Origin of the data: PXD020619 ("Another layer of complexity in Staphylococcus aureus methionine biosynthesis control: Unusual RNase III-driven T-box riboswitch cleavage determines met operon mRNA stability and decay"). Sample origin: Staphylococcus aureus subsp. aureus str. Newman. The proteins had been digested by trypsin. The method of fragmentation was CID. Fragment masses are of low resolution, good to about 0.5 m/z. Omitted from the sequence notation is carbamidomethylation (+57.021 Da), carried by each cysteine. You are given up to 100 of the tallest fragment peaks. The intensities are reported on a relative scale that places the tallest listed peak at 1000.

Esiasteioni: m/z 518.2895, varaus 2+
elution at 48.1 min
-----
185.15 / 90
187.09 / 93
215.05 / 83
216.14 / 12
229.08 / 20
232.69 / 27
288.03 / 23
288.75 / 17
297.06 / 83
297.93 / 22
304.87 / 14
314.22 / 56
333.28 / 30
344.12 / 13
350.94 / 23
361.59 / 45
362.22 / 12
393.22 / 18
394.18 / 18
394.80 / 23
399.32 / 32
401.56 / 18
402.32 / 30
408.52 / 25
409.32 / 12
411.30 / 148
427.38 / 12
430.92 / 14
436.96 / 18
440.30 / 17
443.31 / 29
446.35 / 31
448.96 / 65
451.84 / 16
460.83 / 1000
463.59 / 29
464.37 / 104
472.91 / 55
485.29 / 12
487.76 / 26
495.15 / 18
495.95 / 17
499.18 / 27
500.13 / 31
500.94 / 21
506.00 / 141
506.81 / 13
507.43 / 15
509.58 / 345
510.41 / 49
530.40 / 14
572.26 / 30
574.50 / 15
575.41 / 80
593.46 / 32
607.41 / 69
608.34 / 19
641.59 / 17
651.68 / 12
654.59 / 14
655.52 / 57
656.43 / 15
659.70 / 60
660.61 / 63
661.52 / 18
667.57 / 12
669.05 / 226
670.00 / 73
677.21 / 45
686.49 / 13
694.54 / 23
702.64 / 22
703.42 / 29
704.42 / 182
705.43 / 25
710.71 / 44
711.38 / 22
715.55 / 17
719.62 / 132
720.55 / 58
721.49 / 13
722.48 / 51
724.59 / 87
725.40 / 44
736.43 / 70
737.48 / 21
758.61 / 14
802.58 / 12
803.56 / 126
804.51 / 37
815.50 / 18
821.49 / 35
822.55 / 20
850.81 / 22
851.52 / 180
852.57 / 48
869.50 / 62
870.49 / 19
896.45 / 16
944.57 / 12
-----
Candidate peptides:
* DVVEEIR[+10.0083]R[+10.0083] [0.99]
Calculated monoisotopic mass: 1034.5623 Da
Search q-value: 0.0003
Protein: Uncharacterized protein (NWMN_1820, A0A0H3KHI4)
Position in protein: 61-68
Protein's organism: Staphylococcus aureus
Measured neutral mass: 1034.564 Da
Order taken from the database: I6-R7
Labelled peaks:
| m/z | ion |
|---|---|
| 185.15 | y1 |
| 464.37 | y3 |
| 593.46 | y4 |
| 722.48 | y5 |
| 821.49 | y6 |
| 411.30 | y6^2 |
| 460.83 | y7^2 |
| 215.05 | b2 |
| 314.22 | b3 |
| 443.31 | b4 |
| 572.26 | b5 |
| 851.52 | b7 |
| 333.28 | y2-H2O |
| 446.35 | y3-H2O |
| 575.41 | y4-H2O |
| 704.42 | y5-H2O |
| 803.56 | y6-H2O |
| 187.09 | a2 |
| 297.06 | y4^2 or b3-NH3 |
| 509.58 | precursor-H2O^2 |
| 822.55 | y6 M+1 |
| 852.57 | b7 M+1 |